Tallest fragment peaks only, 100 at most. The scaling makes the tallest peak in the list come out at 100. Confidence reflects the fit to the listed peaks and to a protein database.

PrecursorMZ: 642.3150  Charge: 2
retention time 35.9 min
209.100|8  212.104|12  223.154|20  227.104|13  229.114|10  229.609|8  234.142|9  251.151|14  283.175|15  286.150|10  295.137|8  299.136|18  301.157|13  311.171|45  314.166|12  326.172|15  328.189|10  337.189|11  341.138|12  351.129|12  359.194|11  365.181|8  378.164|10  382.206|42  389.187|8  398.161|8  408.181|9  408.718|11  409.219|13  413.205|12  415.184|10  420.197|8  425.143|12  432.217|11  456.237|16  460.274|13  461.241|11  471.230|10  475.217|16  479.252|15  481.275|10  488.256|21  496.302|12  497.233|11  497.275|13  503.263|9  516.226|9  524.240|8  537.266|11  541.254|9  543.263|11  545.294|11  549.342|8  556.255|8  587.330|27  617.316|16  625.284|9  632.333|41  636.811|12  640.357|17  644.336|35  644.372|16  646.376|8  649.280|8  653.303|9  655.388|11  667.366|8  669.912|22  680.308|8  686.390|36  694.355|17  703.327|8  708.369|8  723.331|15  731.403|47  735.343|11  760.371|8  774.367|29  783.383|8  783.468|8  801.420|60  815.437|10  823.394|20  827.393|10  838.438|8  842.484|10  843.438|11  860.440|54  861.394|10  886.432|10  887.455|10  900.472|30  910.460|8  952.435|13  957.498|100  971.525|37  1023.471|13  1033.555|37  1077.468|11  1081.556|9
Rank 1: YYPEVSLQER
Estimated probability: 99%
Modified residues: none
Precursor mass error: -3.1 ppm
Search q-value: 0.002
Identified fragments: 957.498 y8, 860.440 y7, 731.403 y6, 632.333 y5, 299.136 a2, 479.252 y8++, 545.294 y4, 432.217 y3, 286.150 y2-H2O

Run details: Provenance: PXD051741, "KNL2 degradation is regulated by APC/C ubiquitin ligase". organism=Arabidopsis thaliana. Sample details: extract: IgG bead affinity purification, in-gel tryptic digest. Proteolysis was carried out with trypsin. Acquisition instrument: maXis.